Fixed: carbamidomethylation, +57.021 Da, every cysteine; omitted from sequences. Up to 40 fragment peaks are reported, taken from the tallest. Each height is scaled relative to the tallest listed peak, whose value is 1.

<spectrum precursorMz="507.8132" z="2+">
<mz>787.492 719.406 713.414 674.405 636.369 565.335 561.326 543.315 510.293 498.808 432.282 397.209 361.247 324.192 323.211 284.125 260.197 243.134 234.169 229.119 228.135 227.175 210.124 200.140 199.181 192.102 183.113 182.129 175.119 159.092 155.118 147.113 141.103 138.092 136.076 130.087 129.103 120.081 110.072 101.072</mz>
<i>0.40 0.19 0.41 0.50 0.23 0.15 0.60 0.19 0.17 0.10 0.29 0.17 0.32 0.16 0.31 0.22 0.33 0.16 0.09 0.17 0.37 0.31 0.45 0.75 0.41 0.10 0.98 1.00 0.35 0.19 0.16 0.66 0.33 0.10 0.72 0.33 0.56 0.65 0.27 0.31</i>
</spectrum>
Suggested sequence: QVLLEATLK 99%
Mods: none
Elemental formula: C46H83N11O14
Monoisotopic mass: 1013.6121 Da
Intensity explained: 56%
Bond coverage: 7 of 8
Taxon: Neurospora crassa
Order not shown by the fragments: Q1-V2
Annotation:
m/z 147.113: y_1+ +K
m/z 260.197: y_2+ +L
m/z 361.247: y_3+ +T
m/z 432.282: y_4+ +A
m/z 561.326: y_5+ +E
m/z 674.405: y_6+ +L
m/z 787.492: y_7+ +L
m/z 228.135: b_2+ +QV
m/z 129.103: y_1-H2O+
m/z 130.087: y_1-NH3+
m/z 543.315: y_5-H2O+
m/z 210.124: b_2-H2O+
m/z 323.211: b_3-H2O+
m/z 324.192: b_3-NH3+
m/z 565.335: b_5-H2O+
m/z 636.369: b_6-H2O+
m/z 101.072: a_1+
m/z 200.140: a_2+
m/z 498.808: precursor-H2O++
m/z 199.181: internal LL-CO
m/z 227.175: internal LL
m/z 243.134: internal LE

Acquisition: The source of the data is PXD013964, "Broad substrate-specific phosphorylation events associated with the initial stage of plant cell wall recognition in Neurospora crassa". The specimen is from Neurospora crassa. Cleaved with trypsin. Which instrument? Q Exactive.